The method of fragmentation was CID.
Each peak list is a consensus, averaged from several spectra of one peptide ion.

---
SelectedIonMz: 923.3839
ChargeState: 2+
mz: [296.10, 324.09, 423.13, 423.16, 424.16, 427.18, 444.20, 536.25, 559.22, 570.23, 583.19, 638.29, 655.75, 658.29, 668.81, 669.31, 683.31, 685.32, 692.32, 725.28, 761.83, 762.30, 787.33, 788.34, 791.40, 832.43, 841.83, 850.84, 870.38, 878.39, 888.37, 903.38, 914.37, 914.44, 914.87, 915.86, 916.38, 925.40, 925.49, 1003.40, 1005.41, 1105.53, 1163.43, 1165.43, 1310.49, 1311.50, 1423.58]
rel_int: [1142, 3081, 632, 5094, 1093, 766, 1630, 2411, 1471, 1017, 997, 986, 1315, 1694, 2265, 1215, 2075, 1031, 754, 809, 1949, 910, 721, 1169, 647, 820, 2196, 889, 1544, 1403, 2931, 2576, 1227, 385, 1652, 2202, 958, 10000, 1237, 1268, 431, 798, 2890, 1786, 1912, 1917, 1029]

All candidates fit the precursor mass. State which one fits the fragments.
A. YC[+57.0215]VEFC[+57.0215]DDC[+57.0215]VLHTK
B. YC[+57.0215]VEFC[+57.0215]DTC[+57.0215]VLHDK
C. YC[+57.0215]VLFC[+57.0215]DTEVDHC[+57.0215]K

C fits best.

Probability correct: 0.99
Peaks accounted for:
423.16,b(3)
324.09,b(2)
888.37,y(7)
1163.43,y(9)
536.25,b(4)
841.83,y(13)++
683.31,b(5)
761.83,y(12)++
1311.50,y(10) M+1
1310.49,y(10)
658.29,y(5)
914.87,precursor-NH3++
444.20,y(3)
559.22,y(4)
655.75,y(10)++
1003.40,y(8)
914.37,precursor-H2O++
296.10,a(2)
1423.58,y(11)
787.33,y(6)
423.13,internal FC[+57.0215]D